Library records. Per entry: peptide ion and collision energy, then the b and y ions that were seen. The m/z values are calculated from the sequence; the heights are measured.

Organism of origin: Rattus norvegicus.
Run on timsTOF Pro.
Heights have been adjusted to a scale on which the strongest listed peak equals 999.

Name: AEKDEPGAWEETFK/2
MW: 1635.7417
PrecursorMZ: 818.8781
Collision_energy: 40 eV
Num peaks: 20
294.181 219 y2
329.182 308 b3
395.229 523 y3
444.209 588 b4
524.271 392 y4
573.251 999 b5
653.314 527 y5
670.304 252 b6
727.326 205 b7
798.363 551 b8
839.393 285 y6
910.430 229 y7
967.452 229 y8
984.442 47 b9
1064.505 719 y9
1113.485 318 b10
1193.547 369 y10
1242.527 229 b11
1308.574 219 y11
1343.575 89 b12

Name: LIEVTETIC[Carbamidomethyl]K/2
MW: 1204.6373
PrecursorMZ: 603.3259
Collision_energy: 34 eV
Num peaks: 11
307.143 820 y2
356.218 669 b3
420.228 613 y3
455.286 236 b4
521.275 151 y4
650.318 462 y5
685.377 933 b6
751.365 688 y6
850.434 905 y7
979.477 999 y8
1092.561 528 y9

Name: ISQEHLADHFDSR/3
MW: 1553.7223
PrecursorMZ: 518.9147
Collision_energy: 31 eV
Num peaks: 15
262.151 737 y2
480.730 331 y8^2+
516.249 325 b9^2+
524.246 393 y4
549.260 899 y9^2+
595.283 593 b5
613.781 181 y10^2+
647.297 137 b11^2+
661.305 861 y5
721.326 999 y12^2+
776.332 412 y6
779.405 393 b7
847.369 462 y7
960.453 805 y8
1097.512 400 y9

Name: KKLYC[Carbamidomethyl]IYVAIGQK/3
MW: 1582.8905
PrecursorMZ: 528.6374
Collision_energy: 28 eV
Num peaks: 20
275.171 335 y2
332.193 248 y3
370.281 394 b3
403.733 432 b6^2+
445.277 491 y4
485.265 610 b7^2+
516.314 961 y5
526.284 513 y9^2+
533.345 254 b4
534.799 49 b8^2+
570.318 448 b9^2+
615.382 999 y6
693.375 319 b5
778.446 756 y7
806.459 502 b6
891.530 330 y8
969.523 470 b7
1051.560 324 y9
1068.591 286 b8
1139.628 157 b9

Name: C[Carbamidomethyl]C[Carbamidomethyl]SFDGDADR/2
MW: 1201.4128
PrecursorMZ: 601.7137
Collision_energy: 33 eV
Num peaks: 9
321.069 449 b2
361.183 523 y3
408.101 163 b3
533.231 639 y5
648.258 530 y6
670.196 496 b5
795.327 999 y7
882.359 156 y8
1042.389 320 y9

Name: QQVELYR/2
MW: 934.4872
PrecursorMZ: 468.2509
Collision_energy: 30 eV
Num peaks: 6
338.182 227 y2
356.193 221 b3
451.266 277 y3
580.309 999 y4
679.377 151 y5
807.436 221 y6

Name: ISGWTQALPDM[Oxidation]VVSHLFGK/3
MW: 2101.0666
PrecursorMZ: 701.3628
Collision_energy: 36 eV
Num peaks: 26
204.134 477 y2
258.145 507 b3
344.692 306 y6^2+
351.203 611 y3
444.224 507 b4
464.287 567 y4
517.279 358 y9^2+
545.272 276 b5
601.346 440 y5
623.318 902 y11^2+
673.330 298 b6
679.860 753 y12^2+
688.378 581 y6
715.379 604 y13^2+
744.367 529 b7
779.408 515 y14^2+
787.446 306 y7
829.932 559 y15^2+
857.452 626 b8
886.515 537 y8
922.972 149 y16^2+
951.483 783 y17^2+
994.999 395 y18^2+
1033.550 485 y9
1245.630 999 y11
1358.714 477 y12

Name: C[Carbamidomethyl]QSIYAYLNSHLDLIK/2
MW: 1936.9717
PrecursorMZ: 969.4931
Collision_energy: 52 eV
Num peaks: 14
289.096 572 b2
373.281 189 y3
376.129 999 b3
488.308 446 y4
489.213 145 b4
601.392 471 y5
652.276 352 b5
723.313 57 b6
825.483 515 y7
939.526 126 y8
1052.610 339 y9
1215.673 327 y10
1286.710 302 y11
1449.774 302 y12

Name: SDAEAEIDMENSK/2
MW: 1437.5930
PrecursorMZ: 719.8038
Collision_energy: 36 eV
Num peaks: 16
234.145 632 y2
274.103 213 b3
348.188 389 y3
403.146 757 b4
474.183 478 b5
477.230 220 y4
603.226 426 b6
608.271 389 y5
716.310 301 b7
723.298 999 y6
831.337 610 b8
836.382 485 y7
965.424 984 y8
1036.462 654 y9
1165.504 654 y10
1236.541 448 y11